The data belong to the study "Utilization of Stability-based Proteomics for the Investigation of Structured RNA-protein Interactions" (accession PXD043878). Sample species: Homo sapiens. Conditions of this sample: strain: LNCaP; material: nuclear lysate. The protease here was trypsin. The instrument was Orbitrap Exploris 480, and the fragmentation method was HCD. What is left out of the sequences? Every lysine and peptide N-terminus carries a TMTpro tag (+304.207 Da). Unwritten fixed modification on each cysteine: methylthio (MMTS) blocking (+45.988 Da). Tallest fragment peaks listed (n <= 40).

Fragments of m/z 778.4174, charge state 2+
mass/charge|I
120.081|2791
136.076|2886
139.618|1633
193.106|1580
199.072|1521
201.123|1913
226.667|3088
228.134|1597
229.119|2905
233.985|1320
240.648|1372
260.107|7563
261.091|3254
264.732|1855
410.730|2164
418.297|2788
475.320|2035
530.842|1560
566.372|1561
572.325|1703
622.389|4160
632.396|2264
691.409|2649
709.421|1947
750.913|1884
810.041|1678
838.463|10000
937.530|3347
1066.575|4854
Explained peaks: Imm-F (120.081); int. EV-CO (201.123); int. VQ (228.134); int. EV (229.119); y2-H2O (260.107); y2-NH3 (261.091); b1 (418.297); b2 (475.320); b3 (622.389); b4-H2O (691.409); b4 (709.421); b5 (838.463); b6 (937.530); b7 (1066.575)
Interpretation: LGFSEVELVQM
Reliability: confident
Elemental formula: C64[13C]7H115N13[15N]2O21S; Precursor error: -5.5 ppm; Explained intensity: 65%; Bonds covered: 7 of 10; Source protein: Creatine kinase B-type (CKB, P12277); Organism: Homo sapiens; Precursor neutral mass: 1554.820 Da; Residues the ladder does not order: L8-M11